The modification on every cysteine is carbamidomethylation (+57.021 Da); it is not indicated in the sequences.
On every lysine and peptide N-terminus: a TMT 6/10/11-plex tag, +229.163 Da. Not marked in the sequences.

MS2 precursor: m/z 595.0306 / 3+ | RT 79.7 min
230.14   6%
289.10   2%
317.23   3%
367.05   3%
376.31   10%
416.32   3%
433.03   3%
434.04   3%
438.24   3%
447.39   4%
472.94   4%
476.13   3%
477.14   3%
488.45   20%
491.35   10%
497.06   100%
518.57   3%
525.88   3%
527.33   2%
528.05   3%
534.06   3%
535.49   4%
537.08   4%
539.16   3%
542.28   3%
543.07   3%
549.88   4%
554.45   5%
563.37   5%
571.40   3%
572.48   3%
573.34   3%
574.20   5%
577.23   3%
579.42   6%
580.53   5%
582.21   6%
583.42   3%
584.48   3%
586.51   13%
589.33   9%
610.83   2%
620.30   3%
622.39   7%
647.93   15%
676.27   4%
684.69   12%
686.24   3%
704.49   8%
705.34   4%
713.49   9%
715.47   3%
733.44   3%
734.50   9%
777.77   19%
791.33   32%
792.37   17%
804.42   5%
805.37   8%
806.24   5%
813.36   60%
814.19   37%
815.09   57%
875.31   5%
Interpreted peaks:
  317.23 b(1)
  376.31 y(1)
  416.32 b(2)
  497.06 y(4)²⁺
  563.37 b(3)
  589.33 parent-H2O³⁺
  684.69 y(7)²⁺
  704.49 b(8)²⁺
  791.33 b(5)
  792.37 b(5)+i
ID: SVFLDQMKK (0.99)
Modifications: only the fixed ones
Calculated mass: 1782.0682 Da
Precursor mass error: +1.0 ppm
Cleavages seen: 5 of 8
From protein: eIF5-mimic protein 1 (BZW2, Q9Y6E2)
Organism: Homo sapiens

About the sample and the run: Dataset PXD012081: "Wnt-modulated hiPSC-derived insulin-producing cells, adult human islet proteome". Species: Homo sapiens. Recorded for this sample: run type: fraction series; material: hiPSC-derived pancreatic endocrine cells and adult pancreatic islets (mixed in TMT pool); extract: basic pH reversed-phase peptide fraction. Enzymatic digestion was performed using trypsin. The mass spectrometer used was Orbitrap Fusion, with CID as the fragmentation method. Fragments were measured at unit resolution, so match them within 0.5 m/z.